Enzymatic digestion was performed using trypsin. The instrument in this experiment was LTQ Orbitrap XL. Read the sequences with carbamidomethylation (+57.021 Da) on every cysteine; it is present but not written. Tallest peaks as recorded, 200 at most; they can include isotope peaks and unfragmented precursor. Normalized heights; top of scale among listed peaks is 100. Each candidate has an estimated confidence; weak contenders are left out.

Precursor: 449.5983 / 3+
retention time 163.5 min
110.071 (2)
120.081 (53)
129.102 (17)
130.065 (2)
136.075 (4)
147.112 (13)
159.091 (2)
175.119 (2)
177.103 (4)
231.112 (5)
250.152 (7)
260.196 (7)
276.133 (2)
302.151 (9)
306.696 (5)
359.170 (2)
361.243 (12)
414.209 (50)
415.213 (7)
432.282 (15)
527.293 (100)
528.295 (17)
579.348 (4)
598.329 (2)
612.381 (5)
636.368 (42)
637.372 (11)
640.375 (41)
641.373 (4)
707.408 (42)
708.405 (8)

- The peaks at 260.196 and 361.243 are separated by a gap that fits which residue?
  Difference 101.047, in line with threonine (T) (residue mass 101.048).

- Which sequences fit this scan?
  ARADLLAGFATLK
How sure: 99%

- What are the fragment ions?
    147.112 y1
  260.196 y2
  361.243 y3
  432.282 y4
  579.348 y5
  636.368 y6
  707.408 y7
  414.209 b4
  527.293 b5
  640.375 b6
  129.102 y1-H2O
  612.381 a6
  276.133 internal AGF
  120.081 immonium F
  415.213 b4 isotope
  528.295 b5 isotope
  637.372 y6 isotope
  641.373 b6 isotope
  708.405 y7 isotope

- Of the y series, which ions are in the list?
  y1, y2, y3, y4, y5, y6 and y7.